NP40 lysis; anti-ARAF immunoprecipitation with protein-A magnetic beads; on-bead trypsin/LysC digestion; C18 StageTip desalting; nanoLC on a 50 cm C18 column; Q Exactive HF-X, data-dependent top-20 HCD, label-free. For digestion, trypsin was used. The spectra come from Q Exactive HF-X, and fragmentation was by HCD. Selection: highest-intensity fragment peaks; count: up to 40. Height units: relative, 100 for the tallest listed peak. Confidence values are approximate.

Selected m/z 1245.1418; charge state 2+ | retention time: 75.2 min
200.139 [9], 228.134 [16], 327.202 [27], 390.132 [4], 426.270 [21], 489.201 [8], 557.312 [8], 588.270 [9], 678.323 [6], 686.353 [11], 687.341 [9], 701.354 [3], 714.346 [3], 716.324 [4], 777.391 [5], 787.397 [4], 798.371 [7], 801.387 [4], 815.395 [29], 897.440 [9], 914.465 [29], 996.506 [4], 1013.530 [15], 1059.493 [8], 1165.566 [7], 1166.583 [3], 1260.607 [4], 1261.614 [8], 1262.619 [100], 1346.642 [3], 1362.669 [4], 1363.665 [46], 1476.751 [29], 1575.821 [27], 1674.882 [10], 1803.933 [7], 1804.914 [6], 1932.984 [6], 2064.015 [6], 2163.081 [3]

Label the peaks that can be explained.
678.323 [y6], 777.391 [y7], 1165.566 [y10], 1262.619 [y11], 1363.665 [y12], 1476.751 [y13], 1575.821 [y14], 1674.882 [y15], 1803.933 [y16], 1932.984 [y17], 2064.015 [y18], 2163.081 [y19], 228.134 [b2], 327.202 [b3], 426.270 [b4], 557.312 [b5], 686.353 [b6], 815.395 [b7], 914.465 [b8], 1013.530 [b9], 1346.642 [y12-NH3], 798.371 [b7-NH3], 897.440 [b8-NH3], 996.506 [b9-NH3], 200.139 [a2], 787.397 [a7], 390.132 [MEE internal], 489.201 [VMEE internal], 714.346 [PPYQVE internal]

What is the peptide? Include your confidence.
NIVVMEEVVITPPYQVENCKGK
How sure: very strong

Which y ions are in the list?
y6, y7, y10, y11, y12, y13, y14, y15, y16, y17, y18 and y19.

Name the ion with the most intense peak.
m/z 1262.619 is assigned as y11, that is, the last 11 residues (PPYQVENCKGK), charge 1+.

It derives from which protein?
Protein LSM12 (Lsm12, Q9D0R8), residues 133 to 154.